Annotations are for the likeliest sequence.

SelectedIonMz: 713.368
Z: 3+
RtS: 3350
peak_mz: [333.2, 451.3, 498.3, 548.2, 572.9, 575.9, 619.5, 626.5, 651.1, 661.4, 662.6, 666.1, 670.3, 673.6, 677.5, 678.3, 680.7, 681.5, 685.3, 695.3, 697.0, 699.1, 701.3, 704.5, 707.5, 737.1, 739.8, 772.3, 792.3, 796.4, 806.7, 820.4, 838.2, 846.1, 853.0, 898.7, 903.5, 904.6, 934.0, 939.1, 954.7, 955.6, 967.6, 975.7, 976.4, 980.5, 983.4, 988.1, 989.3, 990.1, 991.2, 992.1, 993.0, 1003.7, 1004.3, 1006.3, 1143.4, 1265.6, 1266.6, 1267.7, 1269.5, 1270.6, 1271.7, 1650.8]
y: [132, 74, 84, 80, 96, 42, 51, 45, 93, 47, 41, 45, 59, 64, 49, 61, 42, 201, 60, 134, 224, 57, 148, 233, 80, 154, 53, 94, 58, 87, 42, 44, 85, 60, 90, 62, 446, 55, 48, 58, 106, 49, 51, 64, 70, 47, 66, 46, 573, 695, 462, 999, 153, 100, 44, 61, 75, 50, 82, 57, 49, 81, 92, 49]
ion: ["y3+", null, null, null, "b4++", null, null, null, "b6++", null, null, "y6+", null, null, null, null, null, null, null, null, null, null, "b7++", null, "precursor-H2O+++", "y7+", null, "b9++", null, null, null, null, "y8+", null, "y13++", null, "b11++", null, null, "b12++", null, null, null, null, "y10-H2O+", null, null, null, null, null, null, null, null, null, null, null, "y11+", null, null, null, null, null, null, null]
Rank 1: [+304.2071]-EK[+304.2071]EC[+45.9877]GVTAAFDASR
Confidence in the match: very strong, 99%
Mods: a TMTpro tag on the N-terminus, a TMTpro tag on K2 and methylthio (MMTS) blocking on C4
Chemical formula: C78[13C]14H150N20[15N]4O29S2
Theoretical neutral mass: 2137.0793 Da
Protein match: Numb-like protein (NUMBL, Q9Y6R0)
Residues: 203-216

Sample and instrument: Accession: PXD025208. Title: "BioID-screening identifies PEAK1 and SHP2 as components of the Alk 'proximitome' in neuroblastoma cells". The sample was obtained from Homo sapiens. Sample conditions: strain: neuroblastoma cell line expressing inducible ALK-BirA*; material: cells; extract: streptavidin pull-down of biotinylated proteins. The sample was digested using trypsin. Data were collected with CID fragmentation on Orbitrap Fusion Lumos. Expect fragment mass errors of up to 0.5 m/z.